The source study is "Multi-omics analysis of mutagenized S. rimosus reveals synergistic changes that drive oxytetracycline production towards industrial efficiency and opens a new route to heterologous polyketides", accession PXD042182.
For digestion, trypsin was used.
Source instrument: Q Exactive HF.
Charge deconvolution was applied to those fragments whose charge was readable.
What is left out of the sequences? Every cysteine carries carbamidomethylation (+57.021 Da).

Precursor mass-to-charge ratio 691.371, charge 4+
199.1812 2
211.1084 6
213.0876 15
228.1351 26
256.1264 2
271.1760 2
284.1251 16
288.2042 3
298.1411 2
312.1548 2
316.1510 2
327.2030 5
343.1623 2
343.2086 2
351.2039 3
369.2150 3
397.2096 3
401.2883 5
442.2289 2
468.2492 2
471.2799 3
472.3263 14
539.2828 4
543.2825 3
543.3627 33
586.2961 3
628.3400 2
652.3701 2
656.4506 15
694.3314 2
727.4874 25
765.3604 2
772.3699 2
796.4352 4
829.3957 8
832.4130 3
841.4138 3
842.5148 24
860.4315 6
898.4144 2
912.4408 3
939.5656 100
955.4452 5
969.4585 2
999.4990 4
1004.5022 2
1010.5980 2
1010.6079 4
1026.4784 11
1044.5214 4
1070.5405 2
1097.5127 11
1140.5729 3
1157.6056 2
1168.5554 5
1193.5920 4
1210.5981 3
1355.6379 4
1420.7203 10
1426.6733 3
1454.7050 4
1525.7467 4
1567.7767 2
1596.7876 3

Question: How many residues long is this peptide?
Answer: It contains 28 residues.

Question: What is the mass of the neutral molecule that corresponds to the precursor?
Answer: First m/z − 1.00728, then × 4: 2761.455 Da.

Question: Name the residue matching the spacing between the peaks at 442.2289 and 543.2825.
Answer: That is a gap of 101.0536, so it matches threonine (T) (residue mass 101.0477).

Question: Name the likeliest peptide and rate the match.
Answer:
#1 VQVDTLAGNLHSGQFGGAAPDALAALIR (99%)

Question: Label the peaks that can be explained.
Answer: b2-NH3 = 211.1084; internal-PD = 213.0876; b2 = 228.1351; y2-NH3 = 271.1760; internal-APD = 284.1251; y2 = 288.2042; internal-VDT-H2O = 298.1411; internal-VDT = 316.1510; b3 = 327.2030; internal-QVD = 343.1623; internal-PDAL = 397.2096; y3 = 401.2883; b4 = 442.2289; internal-PDALA = 468.2492; y4 = 472.3263; internal-PDALAA = 539.2828; b5 = 543.2825; y5 = 543.3627; y6 = 656.4506; y7 = 727.4874; b17-H2O++ = 832.4130; b17++ = 841.4138; y8 = 842.5148; b19++ = 912.4408; y9 = 939.5656; y10 = 1010.5980; b14 = 1420.7203; b15 = 1567.7767

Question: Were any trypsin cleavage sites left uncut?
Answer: None were missed.

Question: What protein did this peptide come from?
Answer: Succinyl-diaminopimelate desuccinylase (dapE5, A0ABY3ZD73), residues 206 to 233.

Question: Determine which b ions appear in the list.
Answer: b2, b3, b4, b5, b14, b15, b17 and b19.

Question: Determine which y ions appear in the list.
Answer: y2, y3, y4, y5, y6, y7, y8, y9 and y10.